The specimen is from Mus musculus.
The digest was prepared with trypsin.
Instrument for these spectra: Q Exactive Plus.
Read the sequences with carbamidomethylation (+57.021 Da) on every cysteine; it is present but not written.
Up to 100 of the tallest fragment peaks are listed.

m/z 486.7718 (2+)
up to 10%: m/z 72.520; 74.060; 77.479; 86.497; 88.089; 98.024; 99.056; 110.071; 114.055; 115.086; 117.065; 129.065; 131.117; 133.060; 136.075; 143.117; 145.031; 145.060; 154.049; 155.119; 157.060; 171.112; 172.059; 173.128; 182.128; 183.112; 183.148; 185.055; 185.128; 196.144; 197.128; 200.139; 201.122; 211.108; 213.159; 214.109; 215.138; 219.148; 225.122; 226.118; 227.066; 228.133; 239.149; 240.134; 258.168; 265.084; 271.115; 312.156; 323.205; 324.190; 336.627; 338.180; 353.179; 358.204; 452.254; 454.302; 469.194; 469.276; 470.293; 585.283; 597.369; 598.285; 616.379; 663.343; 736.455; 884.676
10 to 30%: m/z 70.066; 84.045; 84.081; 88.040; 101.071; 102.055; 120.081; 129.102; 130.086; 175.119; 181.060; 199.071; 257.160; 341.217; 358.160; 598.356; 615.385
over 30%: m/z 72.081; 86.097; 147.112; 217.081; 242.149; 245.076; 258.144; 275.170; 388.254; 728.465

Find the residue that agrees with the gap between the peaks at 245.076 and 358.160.
A residue mass of 113.084, that of leucine or isoleucine (L/I), matches the observed gap of 113.084.

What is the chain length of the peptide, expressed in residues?
It has 8 residues.

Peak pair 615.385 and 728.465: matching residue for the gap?
They sit 113.080 apart, and that matches leucine or isoleucine (L/I) (residue mass 113.084).

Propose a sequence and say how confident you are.
DELQVIQK (confident)

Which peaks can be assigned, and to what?
b2	245.076
a2	217.081
imm L/I	86.097
imm V	72.081
int(LQ)	242.149
y1	147.112
y2-NH3	258.144
y2	275.170
y6	728.465
y3	388.254
imm K-NH3	84.081
int(LQV)	341.217
imm Q	101.071
y1-H2O	129.102
y5-NH3	598.356
y5	615.385
a1	88.040
y2-H2O	257.160
imm E-H2O	84.045
imm E	102.055
y1-NH3	130.086
b3	358.160
int(QV)	228.133
int(QV-CO)	200.139
int(VI)	213.159
int(LQVI)	454.302
y4-NH3	470.293
b4-NH3	469.194
int(QVIQ)	469.276
b5	585.283
b2-H2O	227.066

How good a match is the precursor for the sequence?
Error in ppm: +0.3 (calculated m/z 486.7717).